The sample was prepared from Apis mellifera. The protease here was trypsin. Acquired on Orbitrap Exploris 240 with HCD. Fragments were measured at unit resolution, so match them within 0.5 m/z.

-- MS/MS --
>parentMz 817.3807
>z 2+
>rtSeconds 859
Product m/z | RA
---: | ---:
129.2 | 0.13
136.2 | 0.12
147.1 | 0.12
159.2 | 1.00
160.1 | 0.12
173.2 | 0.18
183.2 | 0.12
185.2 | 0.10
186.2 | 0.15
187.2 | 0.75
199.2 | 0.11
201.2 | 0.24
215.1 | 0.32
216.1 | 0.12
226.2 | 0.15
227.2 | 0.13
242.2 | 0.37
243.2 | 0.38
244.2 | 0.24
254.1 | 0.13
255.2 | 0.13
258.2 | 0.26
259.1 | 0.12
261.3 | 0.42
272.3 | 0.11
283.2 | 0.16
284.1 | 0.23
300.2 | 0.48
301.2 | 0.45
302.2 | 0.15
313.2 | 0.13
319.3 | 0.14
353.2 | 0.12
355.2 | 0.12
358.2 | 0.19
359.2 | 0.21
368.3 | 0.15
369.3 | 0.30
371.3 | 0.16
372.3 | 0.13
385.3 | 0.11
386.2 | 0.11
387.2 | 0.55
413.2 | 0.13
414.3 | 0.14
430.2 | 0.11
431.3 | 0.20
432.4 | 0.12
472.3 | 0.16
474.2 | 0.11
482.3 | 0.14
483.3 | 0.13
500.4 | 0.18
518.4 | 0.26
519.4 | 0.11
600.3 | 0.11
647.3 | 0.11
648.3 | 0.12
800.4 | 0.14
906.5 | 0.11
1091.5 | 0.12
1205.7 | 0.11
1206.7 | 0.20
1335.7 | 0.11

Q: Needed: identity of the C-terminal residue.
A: Lysine, symbol K.

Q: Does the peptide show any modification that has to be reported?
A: Modifications to report: none.

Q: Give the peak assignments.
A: {"y1 +K": 147.1, "y2 +N": 261.3, "y4 +GI": 431.3, "y5 +S": 518.4, "y6 +E": 647.3, "y11": 1205.7, "b2 +SV": 187.2, "b3 +L": 300.2, "y1-18": 129.2, "y2-18": 243.2, "y4-18": 413.2, "y4-17": 414.3, "y5-18": 500.4, "a2": 159.2, "a3": 272.3, "y5 iso1": 519.4}

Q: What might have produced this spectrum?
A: SVLEDGQEEESGINK
Confidence in the match: high

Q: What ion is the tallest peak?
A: Peak at m/z 159.2, assigned a2: the first 2 residues (SV), charge 1+, minus CO.

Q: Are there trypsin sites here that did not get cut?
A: Missed cleavages: none.

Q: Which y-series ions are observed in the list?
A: y1, y2, y4, y5, y6 and y11.

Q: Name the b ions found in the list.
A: b2 and b3.